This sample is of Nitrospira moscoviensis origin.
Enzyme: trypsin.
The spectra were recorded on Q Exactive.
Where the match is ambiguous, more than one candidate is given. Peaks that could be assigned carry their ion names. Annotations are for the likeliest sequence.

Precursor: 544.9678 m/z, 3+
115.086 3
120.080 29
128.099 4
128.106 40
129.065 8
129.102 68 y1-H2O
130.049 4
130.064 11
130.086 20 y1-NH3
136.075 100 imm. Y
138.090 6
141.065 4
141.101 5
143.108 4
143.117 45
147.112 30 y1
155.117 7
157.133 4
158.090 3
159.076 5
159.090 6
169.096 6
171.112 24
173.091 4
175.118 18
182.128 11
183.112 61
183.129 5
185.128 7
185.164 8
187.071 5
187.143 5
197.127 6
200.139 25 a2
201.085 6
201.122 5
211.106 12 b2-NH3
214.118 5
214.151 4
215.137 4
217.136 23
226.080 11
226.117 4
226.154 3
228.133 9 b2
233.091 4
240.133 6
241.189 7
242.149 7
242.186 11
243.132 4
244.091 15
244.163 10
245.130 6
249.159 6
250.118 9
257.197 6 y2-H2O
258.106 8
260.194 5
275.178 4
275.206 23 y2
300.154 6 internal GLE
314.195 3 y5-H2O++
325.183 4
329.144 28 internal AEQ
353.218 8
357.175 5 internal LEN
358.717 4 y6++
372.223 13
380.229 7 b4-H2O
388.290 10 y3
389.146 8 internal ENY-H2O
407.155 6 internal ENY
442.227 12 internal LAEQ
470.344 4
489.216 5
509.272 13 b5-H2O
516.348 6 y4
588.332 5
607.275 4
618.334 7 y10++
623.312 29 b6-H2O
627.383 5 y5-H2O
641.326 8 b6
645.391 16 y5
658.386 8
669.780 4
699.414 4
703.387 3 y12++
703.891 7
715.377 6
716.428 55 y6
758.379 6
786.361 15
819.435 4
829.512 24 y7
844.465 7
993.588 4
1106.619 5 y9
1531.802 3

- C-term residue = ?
  That is lysine (K).

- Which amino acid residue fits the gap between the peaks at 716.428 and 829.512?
  That is a gap of 113.084, so it matches leucine or isoleucine (L/I) (residue mass 113.084).

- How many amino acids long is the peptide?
  14 residues in total.

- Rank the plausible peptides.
  QVGLENYLAEQIKK
ID confidence: near certain, 99%

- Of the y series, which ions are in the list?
  y1, y2, y3, y4, y5, y6, y7, y9, y10 and y12.